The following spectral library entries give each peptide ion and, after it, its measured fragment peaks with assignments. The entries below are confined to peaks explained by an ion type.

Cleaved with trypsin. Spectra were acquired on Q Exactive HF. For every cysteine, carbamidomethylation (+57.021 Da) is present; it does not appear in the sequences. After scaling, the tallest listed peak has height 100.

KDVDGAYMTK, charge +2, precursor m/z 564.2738
84.081/100% = K-NH3 immonium
101.108/12% = a1
104.053/12% = M immonium
129.102/88% = y1-H2O
130.086/19% = y1-NH3
136.076/9% = Y immonium
147.113/32% = y1
226.118/11% = b2-H2O
227.103/9% = b2-NH3
230.149/10% = y2-H2O
244.129/12% = b2
248.160/28% = y2
249.124/26% = b5-H2O++
343.199/5% = b3
379.201/17% = y3
407.156/3% = DGAY internal
542.267/12% = y4
555.768/18% = precursor-NH3++
586.278/8% = b6
670.327/21% = y6
749.351/11% = b7
785.350/17% = y7
880.381/6% = b8
884.417/21% = y8
981.425/5% = b9
999.444/28% = y9
Confidence: secure